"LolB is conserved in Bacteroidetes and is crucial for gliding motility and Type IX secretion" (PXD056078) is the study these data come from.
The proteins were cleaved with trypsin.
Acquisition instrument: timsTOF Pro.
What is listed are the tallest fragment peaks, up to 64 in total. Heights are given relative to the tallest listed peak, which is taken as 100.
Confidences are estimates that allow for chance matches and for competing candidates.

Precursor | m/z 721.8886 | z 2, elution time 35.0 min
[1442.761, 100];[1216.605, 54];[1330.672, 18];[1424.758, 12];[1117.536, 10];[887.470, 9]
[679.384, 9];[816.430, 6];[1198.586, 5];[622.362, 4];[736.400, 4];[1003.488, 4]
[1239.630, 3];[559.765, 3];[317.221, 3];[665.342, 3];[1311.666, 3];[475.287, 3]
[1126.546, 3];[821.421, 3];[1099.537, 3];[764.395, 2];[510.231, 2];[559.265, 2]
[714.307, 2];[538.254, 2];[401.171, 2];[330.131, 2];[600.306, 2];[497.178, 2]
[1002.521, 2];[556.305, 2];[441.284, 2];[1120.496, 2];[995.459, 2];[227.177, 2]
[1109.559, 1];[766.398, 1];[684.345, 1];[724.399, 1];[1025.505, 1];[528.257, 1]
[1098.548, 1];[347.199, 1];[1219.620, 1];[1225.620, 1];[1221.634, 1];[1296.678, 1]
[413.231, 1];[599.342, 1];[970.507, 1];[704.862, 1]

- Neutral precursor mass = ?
  1441.763 Da, i.e. (m/z − 1.00728) × 2.

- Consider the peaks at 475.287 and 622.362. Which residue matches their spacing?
  For a gap of 147.075, the match is phenylalanine (F), with residue mass 147.068.

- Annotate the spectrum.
  m/z 1442.761: precursor
m/z 1216.605: y12
m/z 1117.536: y11
m/z 887.470: y9
m/z 679.384: y7
m/z 816.430: y8
m/z 1198.586: y12-H2O
m/z 622.362: y6
m/z 736.400: a7
m/z 1239.630: b12
m/z 317.221: y3
m/z 665.342: y13^2
m/z 1311.666: y13-H2O
m/z 475.287: y5
m/z 1126.546: b11
m/z 821.421: b8
m/z 1099.537: y11-H2O
m/z 764.395: b7
m/z 559.265: y11^2
m/z 401.171: VDDA internal
m/z 330.131: VDD internal
m/z 556.305: b5
m/z 227.177: b2
m/z 1025.505: b10
m/z 1221.634: b12-H2O
m/z 1296.678: b13

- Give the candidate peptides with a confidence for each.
  LLVDDAHGFGTLGK
Confidence: near certain, 99%

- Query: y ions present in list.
  y3, y5, y6, y7, y8, y9, y11, y12 and y13.